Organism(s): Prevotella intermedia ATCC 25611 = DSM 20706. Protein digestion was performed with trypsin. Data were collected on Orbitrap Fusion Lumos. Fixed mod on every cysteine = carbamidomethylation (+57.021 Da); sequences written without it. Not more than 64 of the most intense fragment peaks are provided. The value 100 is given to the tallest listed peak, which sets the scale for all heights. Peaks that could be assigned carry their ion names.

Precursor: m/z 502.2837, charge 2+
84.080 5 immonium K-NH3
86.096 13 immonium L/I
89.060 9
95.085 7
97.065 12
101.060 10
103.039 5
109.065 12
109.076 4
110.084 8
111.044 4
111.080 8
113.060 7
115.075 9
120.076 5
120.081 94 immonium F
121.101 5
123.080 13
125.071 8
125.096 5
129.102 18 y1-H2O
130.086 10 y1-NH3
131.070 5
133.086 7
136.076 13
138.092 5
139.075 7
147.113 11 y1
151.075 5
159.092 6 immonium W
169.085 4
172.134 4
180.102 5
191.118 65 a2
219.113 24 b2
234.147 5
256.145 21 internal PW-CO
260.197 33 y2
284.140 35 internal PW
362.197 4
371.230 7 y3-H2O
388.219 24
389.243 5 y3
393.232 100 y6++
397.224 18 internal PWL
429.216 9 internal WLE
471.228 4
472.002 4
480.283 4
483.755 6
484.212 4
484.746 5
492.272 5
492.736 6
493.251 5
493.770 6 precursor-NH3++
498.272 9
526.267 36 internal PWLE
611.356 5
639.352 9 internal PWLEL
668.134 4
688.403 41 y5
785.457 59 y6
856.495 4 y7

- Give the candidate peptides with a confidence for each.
    FAPWLELK	confident, 99%

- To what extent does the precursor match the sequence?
  Calculated m/z 502.2842 implies an error of -1.0 ppm.

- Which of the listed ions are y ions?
  y1, y2, y3, y5, y6 and y7.

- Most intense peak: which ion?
  m/z 393.232 is y6++: the last 6 residues (PWLELK), charge 2+.

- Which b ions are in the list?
  b2.